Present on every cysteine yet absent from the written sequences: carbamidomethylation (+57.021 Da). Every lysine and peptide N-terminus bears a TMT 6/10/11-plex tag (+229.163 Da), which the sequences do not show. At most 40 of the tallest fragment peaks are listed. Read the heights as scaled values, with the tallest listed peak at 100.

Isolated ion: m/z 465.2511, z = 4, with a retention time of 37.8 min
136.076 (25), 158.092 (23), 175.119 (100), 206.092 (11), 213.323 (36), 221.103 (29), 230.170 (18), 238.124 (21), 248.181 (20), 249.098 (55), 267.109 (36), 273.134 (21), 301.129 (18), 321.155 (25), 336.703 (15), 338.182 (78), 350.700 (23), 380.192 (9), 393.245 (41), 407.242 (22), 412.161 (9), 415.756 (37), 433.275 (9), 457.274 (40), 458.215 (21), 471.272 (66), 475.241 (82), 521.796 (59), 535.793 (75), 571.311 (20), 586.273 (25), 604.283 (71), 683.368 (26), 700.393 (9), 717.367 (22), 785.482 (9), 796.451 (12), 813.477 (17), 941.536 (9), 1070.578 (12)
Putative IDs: {"ERGQLQEAIEHYR": "almost certain, 99%"}
Modifications: only the fixed ones | Calculated monoisotopic mass: 1856.9696 Da | Error: +3.1 ppm | Measured neutral mass: 1856.975 Da | Residues whose order the peaks leave open: E1-Q4
What each peak is: 175.119 = y(1) | 475.241 = y(3) | 338.182 = y(2) | 535.793 = b(7)^2+ | 604.283 = y(4) | 471.272 = b(6)^2+ | 249.098 = EH-H2O internal | 267.109 = EH internal | 683.368 = b(4)-NH3 | 321.155 = y(2)-NH3 | 136.076 = Imm-Y | 586.273 = y(4)-H2O | 350.700 = b(4)^2+ | 158.092 = y(1)-NH3 | 407.242 = b(5)^2+ | 717.367 = y(5) | 273.134 = HY-CO internal | 458.215 = y(3)-NH3 | 238.124 = y(3)^2+ | 571.311 = b(8)^2+ | 301.129 = HY internal | 230.170 = whole tag | 813.477 = b(5) | 1070.578 = b(7) | 796.451 = b(5)-NH3 | 941.536 = b(6) | 785.482 = a(5) | 700.393 = b(4) | 380.192 = IEH internal

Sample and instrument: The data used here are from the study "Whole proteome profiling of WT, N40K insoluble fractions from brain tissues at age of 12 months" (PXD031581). The sample was prepared from Mus musculus. Sample details: run type: fraction series; material: hippocampus; time: 12 months of age; extract: RIPA-insoluble fraction (8 M urea, 2% SDS); tmt mix: wild type and N40K transgenic; fraction: 28. enzyme=trypsin. The instrument was Q Exactive HF, and the fragmentation method was HCD.